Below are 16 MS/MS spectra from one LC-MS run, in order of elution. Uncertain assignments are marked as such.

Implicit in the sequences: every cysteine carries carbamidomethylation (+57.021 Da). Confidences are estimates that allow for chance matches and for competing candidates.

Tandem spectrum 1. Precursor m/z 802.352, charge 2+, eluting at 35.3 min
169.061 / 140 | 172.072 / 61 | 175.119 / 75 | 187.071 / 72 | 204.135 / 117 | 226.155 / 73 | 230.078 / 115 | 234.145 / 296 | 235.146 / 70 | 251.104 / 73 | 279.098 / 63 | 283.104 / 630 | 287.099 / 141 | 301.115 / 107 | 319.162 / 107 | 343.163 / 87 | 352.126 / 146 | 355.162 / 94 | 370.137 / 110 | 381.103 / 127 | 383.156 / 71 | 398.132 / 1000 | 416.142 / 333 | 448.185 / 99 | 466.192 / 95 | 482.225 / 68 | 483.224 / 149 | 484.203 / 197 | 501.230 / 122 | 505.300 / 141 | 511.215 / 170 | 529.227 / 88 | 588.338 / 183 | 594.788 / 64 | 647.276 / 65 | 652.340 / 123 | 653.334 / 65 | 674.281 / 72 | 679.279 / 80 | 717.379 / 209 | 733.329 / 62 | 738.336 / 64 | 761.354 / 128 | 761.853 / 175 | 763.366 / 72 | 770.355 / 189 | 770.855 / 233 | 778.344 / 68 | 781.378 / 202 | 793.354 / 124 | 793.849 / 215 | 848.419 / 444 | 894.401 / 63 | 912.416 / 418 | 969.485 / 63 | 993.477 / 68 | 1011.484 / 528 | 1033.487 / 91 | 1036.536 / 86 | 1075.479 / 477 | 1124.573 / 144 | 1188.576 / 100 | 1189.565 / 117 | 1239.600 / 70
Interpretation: EGNDLYMEM[+15.9949]KE[+14.0157]SK
Assignment confidence: toss-up, 50%
Alternatives: EGNDLYMEM[+15.9949]K[+14.0157]ESK - long shot, 35%
Too few site-determining ions to place the modification firmly.
Fragment ions (first sequence): 169.061 is b2-H2O, 172.072 is int GN, 187.071 is b2, 230.078 is int ND, 234.145 is y2, 235.146 is y2 iso1, 283.104 is b3-H2O, 287.099 is int GND, 301.115 is b3, 343.163 is int NDL, 398.132 is b4-H2O, 416.142 is b4, 501.230 is a5, 505.300 is y4, 511.215 is b5-H2O, 529.227 is b5, 588.338 is y5-CH4SO, 594.788 is y9^2+, 652.340 is y5, 674.281 is b6-H2O, 717.379 is y6-CH4SO, 763.366 is y6-H2O, 770.355 is precursor-CH4SO^2+, 770.855 is precursor-CH4SO^2+ iso1, 781.378 is y6, 793.354 is precursor-H2O^2+, 793.849 is precursor-NH3^2+, 848.419 is y7-CH4SO, 894.401 is y7-H2O, 912.416 is y7, 1011.484 is y8-CH4SO, 1075.479 is y8, 1124.573 is y9-CH4SO, 1188.576 is y9, 1239.600 is y10-CH4SO

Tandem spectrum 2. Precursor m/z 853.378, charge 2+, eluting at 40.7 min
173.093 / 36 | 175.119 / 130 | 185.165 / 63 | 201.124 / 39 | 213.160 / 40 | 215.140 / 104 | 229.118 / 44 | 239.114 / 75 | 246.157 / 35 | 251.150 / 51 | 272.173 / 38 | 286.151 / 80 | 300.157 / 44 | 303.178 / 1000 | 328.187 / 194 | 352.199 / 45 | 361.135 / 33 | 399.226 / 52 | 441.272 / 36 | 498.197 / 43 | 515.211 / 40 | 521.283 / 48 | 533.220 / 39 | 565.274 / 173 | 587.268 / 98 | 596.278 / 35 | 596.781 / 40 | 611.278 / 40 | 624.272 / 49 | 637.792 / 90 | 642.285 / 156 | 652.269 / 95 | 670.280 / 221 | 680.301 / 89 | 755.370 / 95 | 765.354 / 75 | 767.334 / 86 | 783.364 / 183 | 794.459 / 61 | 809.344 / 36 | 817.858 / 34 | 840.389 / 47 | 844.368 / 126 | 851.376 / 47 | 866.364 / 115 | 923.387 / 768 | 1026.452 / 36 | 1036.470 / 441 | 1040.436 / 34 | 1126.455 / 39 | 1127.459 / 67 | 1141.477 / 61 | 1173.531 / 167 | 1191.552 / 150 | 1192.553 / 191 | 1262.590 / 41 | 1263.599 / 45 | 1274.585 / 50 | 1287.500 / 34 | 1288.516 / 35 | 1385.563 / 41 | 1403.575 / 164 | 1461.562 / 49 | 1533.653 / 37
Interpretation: ATSGDTHLGGEDFDNR[+14.0157]
Assignment confidence: toss-up, 50%
Alternatives: something else - toss-up, 50%
Fragment ions: 173.093 is b2, 239.114 is int TH, 251.150 is int HL, 286.151 is y2-NH3, 303.178 is y2, 352.199 is int THL, 361.135 is int TSGD, 515.211 is b6-H2O, 533.220 is b6, 565.274 is y4, 587.268 is y10^2+, 637.792 is y11^2+, 642.285 is a7, 652.269 is b7-H2O, 670.280 is b7, 680.301 is y5, 755.370 is a8, 765.354 is b8-H2O, 767.334 is y14^2+, 783.364 is b8, 809.344 is y6, 817.858 is y15^2+, 840.389 is b9, 844.368 is precursor-H2O^2+, 866.364 is y7, 923.387 is y8, 1026.452 is b11, 1036.470 is y9, 1141.477 is b12, 1173.531 is y10, 1274.585 is y11, 1385.563 is b14-H2O, 1403.575 is b14, 1533.653 is y14

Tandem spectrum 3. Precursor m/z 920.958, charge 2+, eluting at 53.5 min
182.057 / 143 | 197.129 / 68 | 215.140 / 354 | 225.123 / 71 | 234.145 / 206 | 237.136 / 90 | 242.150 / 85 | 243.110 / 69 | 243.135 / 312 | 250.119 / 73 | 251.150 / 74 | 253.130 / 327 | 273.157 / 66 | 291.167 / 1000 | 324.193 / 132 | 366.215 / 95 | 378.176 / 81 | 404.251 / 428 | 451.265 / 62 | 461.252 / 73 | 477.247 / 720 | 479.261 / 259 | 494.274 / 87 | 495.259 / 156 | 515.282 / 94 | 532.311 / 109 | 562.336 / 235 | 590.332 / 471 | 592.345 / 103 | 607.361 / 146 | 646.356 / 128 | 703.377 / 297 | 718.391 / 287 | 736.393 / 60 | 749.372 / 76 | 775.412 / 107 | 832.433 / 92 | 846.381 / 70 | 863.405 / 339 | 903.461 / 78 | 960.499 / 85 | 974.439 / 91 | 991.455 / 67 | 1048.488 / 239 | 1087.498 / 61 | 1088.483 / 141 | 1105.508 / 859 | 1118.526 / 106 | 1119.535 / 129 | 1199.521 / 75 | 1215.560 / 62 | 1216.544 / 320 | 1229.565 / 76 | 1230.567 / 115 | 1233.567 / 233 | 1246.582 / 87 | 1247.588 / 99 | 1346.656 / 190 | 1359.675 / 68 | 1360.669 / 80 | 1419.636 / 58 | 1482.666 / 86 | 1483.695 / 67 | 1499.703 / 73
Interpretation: EILH[+15.9949]VQGGQCGNQIGSK
Assignment confidence: likely, 70%
Alternatives: something else - long shot, 30%
Fragment ions: 215.140 is a2, 225.123 is b2-H2O, 234.145 is y2, 242.150 is int QI, 243.110 is int NQ, 243.135 is b2, 253.130 is int H[+15.9949]V, 273.157 is y3-H2O, 291.167 is y3, 366.215 is int LH[+15.9949]V, 404.251 is y4, 494.274 is int LH[+15.9949]VQ, 515.282 is y5-NH3, 532.311 is y5, 590.332 is b5-H2O, 646.356 is y6, 703.377 is y7, 718.391 is b6-H2O, 775.412 is b7-H2O, 832.433 is b8-H2O, 846.381 is y8-NH3, 863.405 is y8, 960.499 is b9-H2O, 974.439 is y9-NH3, 1048.488 is y10, 1087.498 is y11-H2O, 1088.483 is y11-NH3, 1105.508 is y11, 1215.560 is y12-H2O, 1216.544 is y12-NH3, 1233.567 is y12, 1419.636 is b13-H2O

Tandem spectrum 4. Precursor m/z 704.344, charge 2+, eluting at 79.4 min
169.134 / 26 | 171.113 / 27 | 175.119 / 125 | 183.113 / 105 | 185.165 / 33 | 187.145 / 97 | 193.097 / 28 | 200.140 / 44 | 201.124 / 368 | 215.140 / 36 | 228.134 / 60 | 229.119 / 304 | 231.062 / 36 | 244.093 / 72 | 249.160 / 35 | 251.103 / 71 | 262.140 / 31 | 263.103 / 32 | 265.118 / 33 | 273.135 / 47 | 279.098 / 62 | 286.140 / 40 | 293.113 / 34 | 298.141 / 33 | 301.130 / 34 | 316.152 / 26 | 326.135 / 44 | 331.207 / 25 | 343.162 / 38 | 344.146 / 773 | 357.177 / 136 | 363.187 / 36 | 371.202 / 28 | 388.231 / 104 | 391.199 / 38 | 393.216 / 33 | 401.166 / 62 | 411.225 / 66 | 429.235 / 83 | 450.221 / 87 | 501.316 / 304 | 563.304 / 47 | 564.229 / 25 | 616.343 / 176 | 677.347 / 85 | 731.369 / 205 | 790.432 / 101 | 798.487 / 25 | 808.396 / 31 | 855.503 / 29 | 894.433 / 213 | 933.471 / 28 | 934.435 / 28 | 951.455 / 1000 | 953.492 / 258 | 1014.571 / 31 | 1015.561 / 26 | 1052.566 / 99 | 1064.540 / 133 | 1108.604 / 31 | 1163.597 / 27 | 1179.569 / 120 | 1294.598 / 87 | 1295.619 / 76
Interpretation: no confident match

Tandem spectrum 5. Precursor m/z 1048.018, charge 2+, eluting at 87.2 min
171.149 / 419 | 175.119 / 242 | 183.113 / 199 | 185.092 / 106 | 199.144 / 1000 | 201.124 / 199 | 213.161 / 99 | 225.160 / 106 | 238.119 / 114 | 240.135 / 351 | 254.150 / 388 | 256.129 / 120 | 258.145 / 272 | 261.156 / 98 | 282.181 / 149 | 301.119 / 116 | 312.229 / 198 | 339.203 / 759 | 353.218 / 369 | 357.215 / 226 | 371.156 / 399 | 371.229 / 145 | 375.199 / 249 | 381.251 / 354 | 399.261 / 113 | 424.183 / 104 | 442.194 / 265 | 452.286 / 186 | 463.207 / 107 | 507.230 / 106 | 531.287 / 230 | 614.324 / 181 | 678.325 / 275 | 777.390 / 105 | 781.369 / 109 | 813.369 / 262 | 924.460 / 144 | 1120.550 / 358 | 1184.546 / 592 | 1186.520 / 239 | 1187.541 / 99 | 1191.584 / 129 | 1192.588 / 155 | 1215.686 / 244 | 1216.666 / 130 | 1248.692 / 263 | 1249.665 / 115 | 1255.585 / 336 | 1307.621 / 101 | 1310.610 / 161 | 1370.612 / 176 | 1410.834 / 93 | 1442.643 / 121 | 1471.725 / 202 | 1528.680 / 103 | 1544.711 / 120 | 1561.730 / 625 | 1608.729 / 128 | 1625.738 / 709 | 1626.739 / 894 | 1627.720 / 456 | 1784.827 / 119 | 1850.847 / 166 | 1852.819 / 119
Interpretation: VVISAPSADAPM[+31.9898]FVM[+15.9949]GVNNK
Assignment confidence: very likely, 85%
Alternatives: something else - long shot, 15%
Modified residues: dioxidation on M12 and oxidation on M15 | Calculated mass: 2094.0126 Da | Matched intensity: 58%
Fragment ions: 171.149 is a2, 199.144 is b2, 238.119 is int SAP-H2O, 256.129 is int SAP, 261.156 is y2, 312.229 is b3, 371.156 is int PSAD, 371.229 is int VISA, 375.199 is y3, 381.251 is b4-H2O, 399.261 is b4, 442.194 is int PSADA, 452.286 is b5-H2O, 507.230 is int PM[+31.9898]FV, 531.287 is y5, 614.324 is y6-CH4SO, 678.325 is y6, 777.390 is y7, 781.369 is y15-CH4SO^2+, 813.369 is y15^2+, 924.460 is y8, 1120.550 is y10-CH4SO, 1184.546 is y10, 1191.584 is y11-CH4SO, 1192.588 is y11-CH4SO iso1, 1255.585 is y11, 1370.612 is y12, 1528.680 is y14, 1561.730 is y15-CH4SO, 1625.738 is y15, 1626.739 is y15 iso1

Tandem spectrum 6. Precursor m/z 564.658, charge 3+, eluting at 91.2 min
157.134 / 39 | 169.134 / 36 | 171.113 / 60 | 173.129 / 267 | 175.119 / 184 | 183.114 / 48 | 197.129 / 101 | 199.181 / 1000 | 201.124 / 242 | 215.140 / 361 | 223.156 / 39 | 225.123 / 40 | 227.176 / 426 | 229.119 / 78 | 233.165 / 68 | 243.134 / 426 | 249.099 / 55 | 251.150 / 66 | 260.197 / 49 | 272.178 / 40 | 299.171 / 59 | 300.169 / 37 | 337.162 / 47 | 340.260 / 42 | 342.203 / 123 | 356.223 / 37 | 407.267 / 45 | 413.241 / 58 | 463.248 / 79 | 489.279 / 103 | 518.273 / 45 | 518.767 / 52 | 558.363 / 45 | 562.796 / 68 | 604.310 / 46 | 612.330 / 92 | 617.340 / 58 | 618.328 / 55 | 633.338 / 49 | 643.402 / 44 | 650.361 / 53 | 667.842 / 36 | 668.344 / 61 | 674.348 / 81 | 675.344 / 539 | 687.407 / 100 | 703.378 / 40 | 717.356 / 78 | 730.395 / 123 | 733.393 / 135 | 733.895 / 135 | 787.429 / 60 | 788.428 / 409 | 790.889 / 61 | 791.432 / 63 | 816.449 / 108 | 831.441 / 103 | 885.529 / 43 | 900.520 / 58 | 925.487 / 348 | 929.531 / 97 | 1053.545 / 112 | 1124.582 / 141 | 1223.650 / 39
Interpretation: unknown

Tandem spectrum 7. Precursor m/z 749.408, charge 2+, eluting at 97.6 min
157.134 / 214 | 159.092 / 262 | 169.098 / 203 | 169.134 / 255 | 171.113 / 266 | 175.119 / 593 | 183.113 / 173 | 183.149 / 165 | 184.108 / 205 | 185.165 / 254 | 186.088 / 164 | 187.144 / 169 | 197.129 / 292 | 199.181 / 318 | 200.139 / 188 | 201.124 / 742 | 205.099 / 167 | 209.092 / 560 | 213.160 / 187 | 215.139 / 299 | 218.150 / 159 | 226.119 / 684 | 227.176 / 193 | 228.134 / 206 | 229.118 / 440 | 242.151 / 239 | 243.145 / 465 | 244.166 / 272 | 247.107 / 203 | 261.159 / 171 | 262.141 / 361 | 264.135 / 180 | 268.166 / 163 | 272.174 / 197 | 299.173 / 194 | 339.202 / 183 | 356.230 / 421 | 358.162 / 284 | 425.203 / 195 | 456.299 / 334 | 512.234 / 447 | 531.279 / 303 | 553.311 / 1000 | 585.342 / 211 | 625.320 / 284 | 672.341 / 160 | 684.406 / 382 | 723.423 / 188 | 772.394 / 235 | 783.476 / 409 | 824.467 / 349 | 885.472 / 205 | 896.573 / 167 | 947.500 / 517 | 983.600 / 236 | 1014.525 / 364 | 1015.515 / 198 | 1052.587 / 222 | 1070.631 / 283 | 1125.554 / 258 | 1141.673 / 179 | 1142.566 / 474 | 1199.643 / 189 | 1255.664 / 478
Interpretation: LGQFDITGIPP[+15.9949]APR
Assignment confidence: long shot, 35%
Alternatives: LGQFDITGIP[+15.9949]PAPR - long shot, 35%; something else - long shot, 30%
Too few site-determining ions to place the modification firmly.
Fragment ions (first sequence): 171.113 is b2, 175.119 is y1, 272.174 is y2, 299.173 is b3, 553.311 is y5, 723.423 is y7, 824.467 is y8, 1052.587 is y10, 1199.643 is y11

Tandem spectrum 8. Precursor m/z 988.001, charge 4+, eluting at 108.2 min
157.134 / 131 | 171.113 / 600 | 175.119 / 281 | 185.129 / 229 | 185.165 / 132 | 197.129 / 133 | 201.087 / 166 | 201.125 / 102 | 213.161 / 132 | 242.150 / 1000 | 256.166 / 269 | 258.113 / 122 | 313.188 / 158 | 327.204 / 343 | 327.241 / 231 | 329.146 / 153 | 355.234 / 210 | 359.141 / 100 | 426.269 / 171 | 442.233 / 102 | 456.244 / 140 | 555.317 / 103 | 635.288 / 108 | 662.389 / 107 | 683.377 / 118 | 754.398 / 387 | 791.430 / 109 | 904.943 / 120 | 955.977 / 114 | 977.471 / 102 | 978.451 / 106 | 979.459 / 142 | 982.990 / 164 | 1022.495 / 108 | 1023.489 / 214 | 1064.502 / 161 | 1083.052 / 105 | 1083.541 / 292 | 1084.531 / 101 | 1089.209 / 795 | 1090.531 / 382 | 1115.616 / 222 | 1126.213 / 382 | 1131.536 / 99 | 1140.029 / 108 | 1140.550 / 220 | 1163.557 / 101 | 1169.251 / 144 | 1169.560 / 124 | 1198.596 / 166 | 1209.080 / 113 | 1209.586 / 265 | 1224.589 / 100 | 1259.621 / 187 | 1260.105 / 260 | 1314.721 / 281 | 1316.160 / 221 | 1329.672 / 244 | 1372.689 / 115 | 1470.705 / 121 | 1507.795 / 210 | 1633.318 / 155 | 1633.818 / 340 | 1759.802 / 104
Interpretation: unknown

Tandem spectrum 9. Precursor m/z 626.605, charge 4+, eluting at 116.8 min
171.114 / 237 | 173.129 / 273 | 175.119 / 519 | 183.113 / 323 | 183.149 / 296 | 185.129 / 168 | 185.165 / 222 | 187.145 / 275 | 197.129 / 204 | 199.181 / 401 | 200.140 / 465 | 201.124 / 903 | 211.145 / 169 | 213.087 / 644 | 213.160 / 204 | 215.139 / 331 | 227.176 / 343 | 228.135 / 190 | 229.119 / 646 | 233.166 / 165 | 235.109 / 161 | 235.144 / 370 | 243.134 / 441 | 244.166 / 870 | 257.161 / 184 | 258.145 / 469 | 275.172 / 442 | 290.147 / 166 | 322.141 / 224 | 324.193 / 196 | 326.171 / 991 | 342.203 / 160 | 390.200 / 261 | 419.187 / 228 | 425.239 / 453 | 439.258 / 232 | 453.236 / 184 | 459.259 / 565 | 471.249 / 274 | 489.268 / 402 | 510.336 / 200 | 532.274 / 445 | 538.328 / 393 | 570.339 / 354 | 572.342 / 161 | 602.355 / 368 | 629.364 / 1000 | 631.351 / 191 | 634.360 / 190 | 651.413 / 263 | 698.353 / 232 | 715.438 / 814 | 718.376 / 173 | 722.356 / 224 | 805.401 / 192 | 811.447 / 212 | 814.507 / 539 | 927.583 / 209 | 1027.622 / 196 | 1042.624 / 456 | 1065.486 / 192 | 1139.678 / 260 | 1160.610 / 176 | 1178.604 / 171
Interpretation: unassigned

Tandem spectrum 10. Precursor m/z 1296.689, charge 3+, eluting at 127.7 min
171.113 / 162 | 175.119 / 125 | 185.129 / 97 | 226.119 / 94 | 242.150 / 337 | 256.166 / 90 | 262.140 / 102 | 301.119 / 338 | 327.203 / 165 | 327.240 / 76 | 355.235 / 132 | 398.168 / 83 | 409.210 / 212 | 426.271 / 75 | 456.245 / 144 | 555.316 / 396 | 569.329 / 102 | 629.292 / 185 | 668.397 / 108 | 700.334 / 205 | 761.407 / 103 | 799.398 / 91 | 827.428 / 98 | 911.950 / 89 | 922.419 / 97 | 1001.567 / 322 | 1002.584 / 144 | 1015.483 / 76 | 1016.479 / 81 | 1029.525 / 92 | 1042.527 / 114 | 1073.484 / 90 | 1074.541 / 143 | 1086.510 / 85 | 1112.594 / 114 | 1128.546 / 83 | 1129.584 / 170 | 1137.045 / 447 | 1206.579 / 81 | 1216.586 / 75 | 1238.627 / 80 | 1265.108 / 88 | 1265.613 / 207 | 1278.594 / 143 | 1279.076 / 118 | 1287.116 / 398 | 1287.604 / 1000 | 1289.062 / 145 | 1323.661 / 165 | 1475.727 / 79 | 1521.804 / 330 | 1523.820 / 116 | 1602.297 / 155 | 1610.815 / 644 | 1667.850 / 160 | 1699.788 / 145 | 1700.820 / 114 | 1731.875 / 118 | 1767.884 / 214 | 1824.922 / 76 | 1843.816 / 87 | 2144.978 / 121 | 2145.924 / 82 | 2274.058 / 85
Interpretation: VAALAELPTTYILTHDSIGVGEDGPTHQPVE[+14.0157]TVSSLR
Assignment confidence: long shot, 35%
Alternatives: something else - likely, 65%
Fragment ions: 171.113 is b2, 175.119 is y1, 242.150 is b3, 256.166 is int AAL, 327.203 is int AALA, 327.240 is a4, 355.235 is b4, 426.271 is b5, 555.316 is b6, 668.397 is b7, 761.407 is y14^2+, 911.950 is y17^2+, 1001.567 is y9, 1112.594 is b11-H2O, 1521.804 is y14, 1602.297 is y30-NH3^2+, 1610.815 is y30^2+, 1731.875 is y32^2+

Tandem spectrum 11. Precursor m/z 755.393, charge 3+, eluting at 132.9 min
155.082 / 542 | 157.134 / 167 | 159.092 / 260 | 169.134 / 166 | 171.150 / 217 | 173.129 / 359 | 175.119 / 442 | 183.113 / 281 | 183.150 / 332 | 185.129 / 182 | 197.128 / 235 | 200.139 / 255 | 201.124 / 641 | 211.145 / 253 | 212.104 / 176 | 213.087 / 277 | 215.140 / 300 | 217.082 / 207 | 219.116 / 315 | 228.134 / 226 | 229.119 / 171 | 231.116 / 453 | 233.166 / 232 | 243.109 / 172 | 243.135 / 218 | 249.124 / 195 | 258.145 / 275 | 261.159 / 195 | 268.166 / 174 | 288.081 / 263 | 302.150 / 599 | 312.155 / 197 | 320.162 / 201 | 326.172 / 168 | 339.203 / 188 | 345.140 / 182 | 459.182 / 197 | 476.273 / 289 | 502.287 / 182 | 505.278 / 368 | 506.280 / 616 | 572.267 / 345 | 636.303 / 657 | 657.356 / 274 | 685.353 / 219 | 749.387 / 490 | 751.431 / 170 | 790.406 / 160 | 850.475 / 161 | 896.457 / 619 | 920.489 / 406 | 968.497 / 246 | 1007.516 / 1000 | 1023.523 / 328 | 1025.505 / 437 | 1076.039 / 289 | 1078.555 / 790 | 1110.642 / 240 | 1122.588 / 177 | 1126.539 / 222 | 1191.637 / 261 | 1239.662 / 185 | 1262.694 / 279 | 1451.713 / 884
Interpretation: LDYGVHIVSGTPGRVFDM[+31.9898]IR
Assignment confidence: long shot, 35%
Alternatives: something else - likely, 65%
Fragment ions: 175.119 is y1, 201.124 is a2, 229.119 is b2, 320.162 is int YGV, 749.387 is precursor-H2O^3+, 790.406 is y14^2+, 968.497 is y7, 1007.516 is y8-H2O, 1023.523 is b10-H2O, 1025.505 is y8, 1076.039 is y19^2+, 1122.588 is y9

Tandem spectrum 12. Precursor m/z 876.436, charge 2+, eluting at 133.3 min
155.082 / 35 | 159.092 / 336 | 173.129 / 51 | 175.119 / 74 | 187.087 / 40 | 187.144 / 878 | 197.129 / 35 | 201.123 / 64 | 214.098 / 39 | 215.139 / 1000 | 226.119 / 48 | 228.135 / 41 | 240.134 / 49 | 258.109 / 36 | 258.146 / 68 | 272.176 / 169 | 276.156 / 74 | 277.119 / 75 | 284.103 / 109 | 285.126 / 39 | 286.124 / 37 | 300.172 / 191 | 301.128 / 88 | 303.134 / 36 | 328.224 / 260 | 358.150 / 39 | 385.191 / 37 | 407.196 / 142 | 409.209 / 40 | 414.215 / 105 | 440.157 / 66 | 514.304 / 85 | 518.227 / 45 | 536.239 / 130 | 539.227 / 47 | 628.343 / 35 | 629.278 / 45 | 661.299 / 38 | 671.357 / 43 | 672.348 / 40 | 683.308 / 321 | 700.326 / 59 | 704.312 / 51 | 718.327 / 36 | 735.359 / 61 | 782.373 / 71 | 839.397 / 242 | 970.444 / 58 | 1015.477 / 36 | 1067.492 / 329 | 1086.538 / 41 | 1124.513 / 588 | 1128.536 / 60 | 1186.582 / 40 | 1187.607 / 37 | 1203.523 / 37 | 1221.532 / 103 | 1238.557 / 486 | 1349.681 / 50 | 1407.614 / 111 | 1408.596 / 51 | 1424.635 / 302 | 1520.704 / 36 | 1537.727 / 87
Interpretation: no reliable match

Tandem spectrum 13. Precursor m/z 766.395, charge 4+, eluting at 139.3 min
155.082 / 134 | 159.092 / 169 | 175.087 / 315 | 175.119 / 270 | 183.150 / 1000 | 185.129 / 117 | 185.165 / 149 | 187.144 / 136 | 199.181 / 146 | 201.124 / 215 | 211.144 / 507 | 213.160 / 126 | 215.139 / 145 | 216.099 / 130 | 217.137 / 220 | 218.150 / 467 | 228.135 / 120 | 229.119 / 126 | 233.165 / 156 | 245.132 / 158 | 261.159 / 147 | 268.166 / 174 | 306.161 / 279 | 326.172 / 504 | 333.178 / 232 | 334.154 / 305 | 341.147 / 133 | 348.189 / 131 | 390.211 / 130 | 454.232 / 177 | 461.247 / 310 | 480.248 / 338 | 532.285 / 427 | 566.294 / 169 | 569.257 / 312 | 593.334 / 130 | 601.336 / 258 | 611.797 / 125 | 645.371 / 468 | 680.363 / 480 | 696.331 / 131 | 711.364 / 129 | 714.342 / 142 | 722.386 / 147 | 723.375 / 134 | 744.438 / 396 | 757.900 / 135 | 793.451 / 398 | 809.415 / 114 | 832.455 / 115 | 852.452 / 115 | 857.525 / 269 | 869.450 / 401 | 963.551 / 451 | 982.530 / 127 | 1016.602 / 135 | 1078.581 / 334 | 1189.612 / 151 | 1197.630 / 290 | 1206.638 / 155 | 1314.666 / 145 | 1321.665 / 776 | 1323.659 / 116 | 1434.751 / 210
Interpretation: EQTLNQILTEMDGFEGNP[+15.9949]GIIVIAATNR with an M+2 precursor
Assignment confidence: toss-up, 55%
Alternatives: EQTLNQILTEM[+15.9949]DGFEGNPGIIVIAATNR with an M+2 precursor - long shot, 30%; something else - long shot, 15%
Too few site-determining ions to place the modification firmly.
Fragment ions (first sequence): 175.119 is y1, 341.147 is b3-H2O, 390.211 is y3, 454.232 is b4-H2O, 461.247 is y4, 532.285 is y5, 569.257 is b5-NH3, 645.371 is y6, 696.331 is b6-H2O, 714.342 is b6, 744.438 is y7, 809.415 is b7-H2O, 857.525 is y8

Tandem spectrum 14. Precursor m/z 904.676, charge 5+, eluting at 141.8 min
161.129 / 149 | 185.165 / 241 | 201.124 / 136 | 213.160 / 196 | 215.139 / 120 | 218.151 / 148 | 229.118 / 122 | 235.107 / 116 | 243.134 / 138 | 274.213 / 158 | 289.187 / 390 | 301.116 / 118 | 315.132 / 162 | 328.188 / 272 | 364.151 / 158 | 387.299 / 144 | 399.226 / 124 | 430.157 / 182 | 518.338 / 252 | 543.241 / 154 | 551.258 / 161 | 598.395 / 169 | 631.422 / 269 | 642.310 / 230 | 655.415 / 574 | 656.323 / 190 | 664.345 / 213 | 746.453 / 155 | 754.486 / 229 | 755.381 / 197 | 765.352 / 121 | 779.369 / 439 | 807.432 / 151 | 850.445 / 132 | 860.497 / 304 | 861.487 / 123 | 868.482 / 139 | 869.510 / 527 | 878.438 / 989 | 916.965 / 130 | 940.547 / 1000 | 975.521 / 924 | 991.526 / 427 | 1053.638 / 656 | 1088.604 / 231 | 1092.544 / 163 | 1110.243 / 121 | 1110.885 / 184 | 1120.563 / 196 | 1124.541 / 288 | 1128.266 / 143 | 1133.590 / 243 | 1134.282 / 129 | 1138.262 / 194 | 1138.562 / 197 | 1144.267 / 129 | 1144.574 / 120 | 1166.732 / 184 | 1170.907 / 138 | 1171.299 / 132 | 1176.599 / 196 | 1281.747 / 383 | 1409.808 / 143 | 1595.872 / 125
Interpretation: unidentified

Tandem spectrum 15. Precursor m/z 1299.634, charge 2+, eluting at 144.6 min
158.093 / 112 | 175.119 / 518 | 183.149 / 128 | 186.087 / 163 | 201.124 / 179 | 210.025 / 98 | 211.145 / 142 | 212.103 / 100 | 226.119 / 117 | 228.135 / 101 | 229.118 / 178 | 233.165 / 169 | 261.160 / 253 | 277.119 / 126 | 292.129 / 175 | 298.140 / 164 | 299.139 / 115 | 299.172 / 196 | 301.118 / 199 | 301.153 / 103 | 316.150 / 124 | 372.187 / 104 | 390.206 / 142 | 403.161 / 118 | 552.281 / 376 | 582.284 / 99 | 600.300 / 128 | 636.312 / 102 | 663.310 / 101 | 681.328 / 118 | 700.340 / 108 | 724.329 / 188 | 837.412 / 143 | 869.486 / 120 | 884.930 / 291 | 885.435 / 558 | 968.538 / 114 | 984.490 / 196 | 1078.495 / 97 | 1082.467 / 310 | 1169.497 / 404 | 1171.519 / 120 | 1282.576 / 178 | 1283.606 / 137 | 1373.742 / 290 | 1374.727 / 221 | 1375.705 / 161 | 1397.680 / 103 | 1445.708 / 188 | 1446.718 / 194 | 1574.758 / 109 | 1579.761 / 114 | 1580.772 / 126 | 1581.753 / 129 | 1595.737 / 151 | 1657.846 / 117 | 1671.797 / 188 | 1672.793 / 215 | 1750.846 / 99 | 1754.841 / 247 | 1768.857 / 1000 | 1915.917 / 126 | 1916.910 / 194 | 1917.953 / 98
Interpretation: no confident match

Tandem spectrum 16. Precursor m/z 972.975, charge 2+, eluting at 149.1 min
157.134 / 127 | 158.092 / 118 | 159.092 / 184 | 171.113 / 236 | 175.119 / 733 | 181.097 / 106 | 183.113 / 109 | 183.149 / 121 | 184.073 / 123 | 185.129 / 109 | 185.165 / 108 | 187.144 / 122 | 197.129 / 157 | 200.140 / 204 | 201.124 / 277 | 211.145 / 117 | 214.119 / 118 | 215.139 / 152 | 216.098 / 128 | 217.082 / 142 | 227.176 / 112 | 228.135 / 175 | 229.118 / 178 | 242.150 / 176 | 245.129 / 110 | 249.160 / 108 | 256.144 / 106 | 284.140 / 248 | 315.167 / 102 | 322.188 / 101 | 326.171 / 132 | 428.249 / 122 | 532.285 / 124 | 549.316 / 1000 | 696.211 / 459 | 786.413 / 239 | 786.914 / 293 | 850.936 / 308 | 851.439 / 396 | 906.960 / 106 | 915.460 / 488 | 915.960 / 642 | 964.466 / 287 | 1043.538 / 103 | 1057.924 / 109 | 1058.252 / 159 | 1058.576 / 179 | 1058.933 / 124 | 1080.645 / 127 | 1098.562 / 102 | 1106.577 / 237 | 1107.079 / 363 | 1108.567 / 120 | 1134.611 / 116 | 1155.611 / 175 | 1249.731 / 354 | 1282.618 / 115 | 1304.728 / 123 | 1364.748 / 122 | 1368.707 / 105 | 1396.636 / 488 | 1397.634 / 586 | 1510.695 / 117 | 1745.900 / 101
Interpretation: DEEGQDVLLFIDNIFR plus a sodium ion in place of a proton (+21.982 Da), site not determined
Assignment confidence: very likely, 90%
Alternatives: n/a
Fragment ions: 158.092 is y1-NH3, 175.119 is y1, 217.082 is a2, 322.188 is y2, 532.285 is y4-NH3, 549.316 is y4, 696.211 is b6, 850.936 is y14^2+, 851.439 is y14^2+ iso1, 915.460 is y15^2+, 915.960 is y15^2+ iso1, 964.466 is precursor-NH3^2+, 1249.731 is y10, 1364.748 is y11, 1396.636 is b12, 1397.634 is b12 iso1

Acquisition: The sample was digested using trypsin. Instrument | Q Exactive.